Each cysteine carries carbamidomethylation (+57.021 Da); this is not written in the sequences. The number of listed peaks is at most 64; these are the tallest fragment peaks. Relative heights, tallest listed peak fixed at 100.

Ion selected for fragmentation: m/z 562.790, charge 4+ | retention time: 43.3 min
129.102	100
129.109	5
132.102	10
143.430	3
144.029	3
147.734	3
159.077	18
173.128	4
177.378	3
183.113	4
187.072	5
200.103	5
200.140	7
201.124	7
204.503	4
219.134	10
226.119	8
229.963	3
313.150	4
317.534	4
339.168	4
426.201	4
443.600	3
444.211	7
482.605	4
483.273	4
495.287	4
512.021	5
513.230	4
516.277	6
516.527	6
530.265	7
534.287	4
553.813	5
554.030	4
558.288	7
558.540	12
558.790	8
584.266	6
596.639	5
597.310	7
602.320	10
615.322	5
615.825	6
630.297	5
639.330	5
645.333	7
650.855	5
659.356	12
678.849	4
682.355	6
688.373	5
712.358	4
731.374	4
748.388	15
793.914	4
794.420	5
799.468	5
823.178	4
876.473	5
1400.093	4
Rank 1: DAKESASNKAQEIKSNAKESL (99%)
PTMs: none
Backbone bonds with an ion: 10 of 20
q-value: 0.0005
Source protein: Ankyrin-1-like isoform X1 (LOC113497879, A0A7E5VYS0)
Taxon: Trichoplusia ni
Neutral mass: 2247.131 Da
Order not fixed by the main ion series: D1-A2, S5-N8, A10-E12, S15-E19
Peak labels:
132.10  y1
219.13  y2
748.39  y7
876.47  y8
495.29  y9++
659.36  y12++
482.61  y13+++
602.32  y17+++
645.33  y18+++
516.28  y19++++
187.07  b2
444.21  b4
630.30  b12++
201.12  y2-H2O
615.32  y11-NH3++
426.20  b4-H2O
513.23  b5-H2O
584.27  b6-H2O
159.08  a2
558.29  precursor-H2O++++
558.54  precursor-NH3++++
516.53  y19++++ 13C
558.79  precursor-NH3++++ 13C
615.83  y11-NH3++ 13C

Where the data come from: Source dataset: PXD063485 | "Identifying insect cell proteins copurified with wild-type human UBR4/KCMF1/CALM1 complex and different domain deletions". The sample was prepared from Trichoplusia ni. The sample: strain: High Five cells; material: purified recombinant human UBR4/KCMF1/CALM1 complex with copurified insect proteins; extract: HisTrap affinity and size-exclusion purification. Cleavage enzyme: Asp-N. Run on Orbitrap Exploris 480, fragmented with HCD.